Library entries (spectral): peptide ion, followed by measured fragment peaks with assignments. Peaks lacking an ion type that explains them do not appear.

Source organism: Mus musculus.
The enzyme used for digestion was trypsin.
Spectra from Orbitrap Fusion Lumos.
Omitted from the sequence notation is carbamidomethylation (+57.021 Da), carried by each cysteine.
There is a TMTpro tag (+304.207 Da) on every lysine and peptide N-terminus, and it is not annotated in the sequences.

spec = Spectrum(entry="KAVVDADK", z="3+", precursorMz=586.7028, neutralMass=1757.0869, masses=[305.213,369.261,451.319,454.313,561.361,637.383,752.409,808.550,851.475,950.544,1021.581,1121.716], heights=[38.2,8.2,100.0,8.3,9.5,14.3,8.9,12.9,10.6,4.9,7.6,4.8], annotation=["whole tag","b1++","y1","b3++","b5++","y3","y4","b2","y5","y6","y7","b5"])
Estimated probability: 98%

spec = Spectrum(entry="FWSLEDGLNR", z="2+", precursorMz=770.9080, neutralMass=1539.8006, masses=[112.086,120.080,158.092,159.091,171.112,175.118,201.123,228.133,272.134,274.118,286.140,289.161,305.213,424.286,442.240,452.282,459.266,574.293,610.365,638.361,707.381,725.392,816.417,838.476,903.449,1082.549,1089.531,1139.565], heights=[3.0,19.1,6.1,9.0,3.4,27.5,3.8,3.0,13.2,2.4,3.1,3.1,18.2,10.0,6.3,15.3,100.0,11.1,3.6,8.0,3.8,10.2,3.9,3.3,5.3,3.9,9.6,4.5], annotation=["immonium R-NH3","immonium F","y1-NH3","immonium W","int(GL)","y1","int(SL)","int(LN)","y2-NH3","int(WS)","int(DGL)","y2","whole tag","a1","y4-NH3","b1","y4","y5","a2","b2","b3-H2O","b3","y7","b4","y8","b6","y9","b7"])
Estimated probability: 99%